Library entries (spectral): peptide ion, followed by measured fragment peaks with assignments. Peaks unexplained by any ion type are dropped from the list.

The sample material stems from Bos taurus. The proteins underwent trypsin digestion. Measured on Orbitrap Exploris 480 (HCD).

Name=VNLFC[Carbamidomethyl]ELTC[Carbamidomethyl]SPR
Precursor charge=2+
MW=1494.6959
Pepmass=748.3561
#m/e,Height,assignment
120.08,65,imm(F)
133.04,7,imm(C(cam))
175.12,13,y1
186.12,10,a2
197.09,10,b2-NH3
200.14,13,int(NL-CO)
214.12,100,b2
215.14,7,int(LT)
228.13,9,int(NL)
233.16,14,int(LF-CO)
243.13,6,int(EL)
255.15,8,y2-NH3
261.16,8,int(LF)
272.17,11,y2
327.20,29,b3
359.20,10,y3
375.20,5,int(NLF)
519.23,11,y4
620.28,30,y5
733.37,28,y6
862.41,38,y7
1022.44,94,y8
1169.51,75,y9
1282.59,25,y10
Chance of being right: 0.99

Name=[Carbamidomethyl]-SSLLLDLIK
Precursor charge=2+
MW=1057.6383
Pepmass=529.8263
#m/e,Height,assignment
117.07,100,a1
129.10,15,y1-H2O
130.09,21,y1-NH3
147.11,37,y1
204.10,26,a2
214.08,58,b2-H2O
232.09,34,b2
260.20,27,y2
314.21,14,int(SLL)
327.17,11,b3-H2O
342.20,84,int(LLD)
345.18,11,b3
373.28,23,y3
427.29,23,int(SLLL)
455.29,60,int(LLLD)
458.26,7,b4
488.31,32,y4
601.39,61,y5
714.48,81,y6
827.56,75,y7
914.59,30,y8
Chance of being right: 0.85